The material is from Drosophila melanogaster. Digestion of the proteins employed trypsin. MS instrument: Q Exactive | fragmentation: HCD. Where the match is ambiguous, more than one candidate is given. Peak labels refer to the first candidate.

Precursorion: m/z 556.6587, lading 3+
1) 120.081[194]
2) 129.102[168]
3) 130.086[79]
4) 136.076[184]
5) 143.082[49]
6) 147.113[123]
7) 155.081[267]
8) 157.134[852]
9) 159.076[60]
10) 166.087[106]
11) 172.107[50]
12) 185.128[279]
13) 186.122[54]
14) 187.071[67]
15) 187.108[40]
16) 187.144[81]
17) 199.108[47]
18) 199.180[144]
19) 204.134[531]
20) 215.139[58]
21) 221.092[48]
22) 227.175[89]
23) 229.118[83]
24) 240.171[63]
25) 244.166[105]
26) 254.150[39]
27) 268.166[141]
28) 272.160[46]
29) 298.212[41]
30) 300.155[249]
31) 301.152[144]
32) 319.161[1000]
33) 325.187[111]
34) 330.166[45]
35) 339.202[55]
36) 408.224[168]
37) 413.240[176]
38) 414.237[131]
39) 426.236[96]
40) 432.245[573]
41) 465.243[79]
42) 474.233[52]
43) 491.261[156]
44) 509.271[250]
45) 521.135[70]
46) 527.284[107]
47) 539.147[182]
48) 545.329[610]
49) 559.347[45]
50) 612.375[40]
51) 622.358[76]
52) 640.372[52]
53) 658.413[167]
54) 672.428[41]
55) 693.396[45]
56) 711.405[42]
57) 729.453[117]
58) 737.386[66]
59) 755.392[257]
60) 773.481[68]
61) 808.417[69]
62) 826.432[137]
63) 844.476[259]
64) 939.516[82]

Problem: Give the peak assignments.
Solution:
y1-H2O	129.102
y1-NH3	130.086
y1	147.113
PG internal	155.081
a2	157.134
GT internal	159.076
b2	185.128
y2-H2O	186.122
DA internal	187.071
y2-NH3	187.108
TI-CO internal	187.144
IL-CO internal	199.180
y2	204.134
TI internal	215.139
IL internal	227.175
ID internal	229.118
LGT-H2O internal	254.150
LPG internal	268.166
LGT internal	272.160
AIL internal	298.212
IDA internal	300.155
y3-H2O	301.152
y3	319.161
PGLG internal	325.187
TID internal	330.166
b4	339.202
IDAI internal	413.240
y4-H2O	414.237
PGLGT internal	426.236
y4	432.245
PGLGTT internal	527.284
y5	545.329
y6	658.413
b8-H2O	693.396
b8	711.405
y7	729.453
y8	844.476
b10	939.516

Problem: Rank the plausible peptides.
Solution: ALPGLGTTIDAILIN(deam)GK
Confidence in the match: very high, 99%

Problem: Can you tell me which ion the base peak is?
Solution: The ion y3 accounts for m/z 319.161: the last 3 residues (NGK), charge 1+.

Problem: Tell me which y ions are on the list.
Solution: y1, y2, y3, y4, y5, y6, y7 and y8.